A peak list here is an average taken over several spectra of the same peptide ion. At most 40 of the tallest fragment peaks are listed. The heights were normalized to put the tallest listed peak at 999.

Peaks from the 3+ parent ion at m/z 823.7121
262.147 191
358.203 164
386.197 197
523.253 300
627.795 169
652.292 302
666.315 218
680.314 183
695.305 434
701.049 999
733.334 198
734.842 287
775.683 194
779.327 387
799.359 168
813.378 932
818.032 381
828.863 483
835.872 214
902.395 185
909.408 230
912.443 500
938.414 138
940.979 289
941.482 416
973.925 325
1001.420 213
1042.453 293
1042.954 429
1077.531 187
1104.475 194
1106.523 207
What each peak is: y2 at 262.147; y6 at 666.315; y7 at 813.378; y8 at 912.443; y10 at 1106.523; y13++ at 734.842; y15++ at 835.872; y16++ at 909.408; y17++ at 973.925; y18++ at 1042.453; y21+++ at 775.683; b5 at 386.197; b6 at 523.253; b7 at 652.292; b8 at 799.359; b10 at 1001.420; b15++ at 779.327; b16++ at 828.863; b17++ at 902.395; b21++ at 1104.475; a5 at 358.203; precursor-NH3+++ at 818.032; y18++ isotope at 1042.954
Peptide call: SGGAIHEFSDSQFGHVFAFGESR
Certainty: fairly high
PTMs: none
Elemental formula: C110H153N31O35
Calculated monoisotopic mass: 2468.1145 Da
Intensity explained: 70%
Backbone bonds with an ion: 11 of 22

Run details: The biological source of the sample is Zea mays. Acquired with CID fragmentation.